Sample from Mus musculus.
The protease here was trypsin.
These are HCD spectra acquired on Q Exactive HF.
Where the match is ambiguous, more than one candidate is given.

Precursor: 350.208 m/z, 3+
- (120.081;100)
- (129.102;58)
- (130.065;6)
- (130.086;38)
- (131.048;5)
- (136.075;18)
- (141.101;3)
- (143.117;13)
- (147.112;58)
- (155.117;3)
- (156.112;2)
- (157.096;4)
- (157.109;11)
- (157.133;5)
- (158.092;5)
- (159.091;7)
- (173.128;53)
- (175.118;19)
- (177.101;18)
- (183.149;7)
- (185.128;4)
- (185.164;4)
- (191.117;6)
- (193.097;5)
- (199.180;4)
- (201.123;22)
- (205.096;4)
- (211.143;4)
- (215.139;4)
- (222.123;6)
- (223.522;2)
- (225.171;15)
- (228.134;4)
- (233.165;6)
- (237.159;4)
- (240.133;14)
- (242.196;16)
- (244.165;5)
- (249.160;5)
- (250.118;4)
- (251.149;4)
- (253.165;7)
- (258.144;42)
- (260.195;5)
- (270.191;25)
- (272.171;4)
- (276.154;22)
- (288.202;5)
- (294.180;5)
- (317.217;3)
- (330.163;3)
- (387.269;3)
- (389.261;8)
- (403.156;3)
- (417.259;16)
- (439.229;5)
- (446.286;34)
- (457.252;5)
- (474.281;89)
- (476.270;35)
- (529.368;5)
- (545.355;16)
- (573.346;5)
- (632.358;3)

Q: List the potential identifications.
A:
1. RLFGVSLEK - almost certain, 99%

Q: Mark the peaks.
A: {"120.081": "Imm-F", "129.102": "y1-H2O", "130.086": "y1-NH3", "147.112": "y1", "157.096": "internal GV", "173.128": "internal SL-CO", "177.101": "internal FG-CO", "201.123": "internal SL", "205.096": "internal FG", "242.196": "a2", "253.165": "b2-NH3", "258.144": "y2-H2O", "270.191": "b2", "276.154": "y2", "330.163": "internal SLE", "389.261": "a3", "417.259": "b3", "446.286": "a4", "457.252": "b4-NH3", "474.281": "b4", "476.270": "y4", "545.355": "a5", "573.346": "b5", "632.358": "y6"}